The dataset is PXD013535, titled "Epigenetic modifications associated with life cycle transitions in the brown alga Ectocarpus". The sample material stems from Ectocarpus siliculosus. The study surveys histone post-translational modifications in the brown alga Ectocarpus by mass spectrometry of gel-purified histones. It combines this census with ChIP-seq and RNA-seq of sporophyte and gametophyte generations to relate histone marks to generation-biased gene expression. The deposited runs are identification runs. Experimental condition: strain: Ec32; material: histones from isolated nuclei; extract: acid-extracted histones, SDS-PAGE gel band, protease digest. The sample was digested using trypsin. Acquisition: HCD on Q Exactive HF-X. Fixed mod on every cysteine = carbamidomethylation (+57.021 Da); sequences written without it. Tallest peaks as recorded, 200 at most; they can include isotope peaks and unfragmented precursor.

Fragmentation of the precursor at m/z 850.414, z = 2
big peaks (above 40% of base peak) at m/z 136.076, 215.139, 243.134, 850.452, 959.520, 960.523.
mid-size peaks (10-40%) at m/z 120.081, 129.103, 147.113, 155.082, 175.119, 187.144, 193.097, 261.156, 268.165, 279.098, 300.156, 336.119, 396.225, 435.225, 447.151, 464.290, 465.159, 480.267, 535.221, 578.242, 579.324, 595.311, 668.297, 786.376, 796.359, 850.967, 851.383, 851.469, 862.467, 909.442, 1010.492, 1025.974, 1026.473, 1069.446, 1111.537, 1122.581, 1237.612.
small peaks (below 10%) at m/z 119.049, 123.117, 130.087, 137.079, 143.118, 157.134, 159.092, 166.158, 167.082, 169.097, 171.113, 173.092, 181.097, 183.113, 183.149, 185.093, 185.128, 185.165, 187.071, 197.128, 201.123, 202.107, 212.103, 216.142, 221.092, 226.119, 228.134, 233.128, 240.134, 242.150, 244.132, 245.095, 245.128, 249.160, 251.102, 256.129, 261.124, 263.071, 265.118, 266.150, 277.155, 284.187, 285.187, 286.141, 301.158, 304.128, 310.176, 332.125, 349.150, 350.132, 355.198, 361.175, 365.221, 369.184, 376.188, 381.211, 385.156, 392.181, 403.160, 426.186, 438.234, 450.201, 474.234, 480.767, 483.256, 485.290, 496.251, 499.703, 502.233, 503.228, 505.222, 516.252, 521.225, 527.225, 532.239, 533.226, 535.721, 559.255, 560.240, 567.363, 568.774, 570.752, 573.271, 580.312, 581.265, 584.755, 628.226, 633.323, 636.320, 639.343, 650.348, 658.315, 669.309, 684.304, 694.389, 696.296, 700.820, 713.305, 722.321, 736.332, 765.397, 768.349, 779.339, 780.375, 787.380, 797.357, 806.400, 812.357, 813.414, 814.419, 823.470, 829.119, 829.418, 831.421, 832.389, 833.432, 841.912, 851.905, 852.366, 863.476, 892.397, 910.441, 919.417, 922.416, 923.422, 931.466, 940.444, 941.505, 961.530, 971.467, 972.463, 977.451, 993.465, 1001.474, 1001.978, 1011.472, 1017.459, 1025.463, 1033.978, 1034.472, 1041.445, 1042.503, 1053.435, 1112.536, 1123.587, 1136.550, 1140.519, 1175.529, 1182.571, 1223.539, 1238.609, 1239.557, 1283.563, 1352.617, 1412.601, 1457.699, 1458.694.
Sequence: LEGYDYPPAVVDAYK (confident, 99%)
Modified residues: none
Elemental formula: C80H114N16O25
Calculated monoisotopic mass: 1698.8141 Da
Intensity explained: 36%
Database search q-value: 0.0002
From protein: Uncharacterized protein (Esi_0159_0041, D7FLE5)
Observed mass: 1698.813 Da
Assigned peaks: y1 (147.113), y2 (310.176), y3 (381.211), y5 (595.311), y8 (862.467), y9 (959.520), y9++ (480.267), y10 (1122.581), y11 (1237.612), y13 (1457.699), b2 (243.134), b3 (300.156), b5 (578.242), y1-H2O (129.103), y1-NH3 (130.087), y9-H2O (941.505), b5-H2O (560.240), a2 (215.139), precursor-NH3++ (841.912), int(PPA) (266.150), int(PAV) (268.165), int(VDA) (286.141), int(EGY-H2O) (332.125), int(GYD) (336.119), int(EGY) (350.132), int(PPAV) (365.221), int(PPAVV) (464.290), int(EGYD) (465.159), imm Y (136.076), imm Y isotope (137.079), a2 isotope (216.142), b3 isotope (301.158), y9++ isotope (480.767), y8 isotope (863.476), y9 isotope (960.523), y9 2nd isotope (961.530), y10 isotope (1123.587), y11 isotope (1238.609), y13 isotope (1458.694)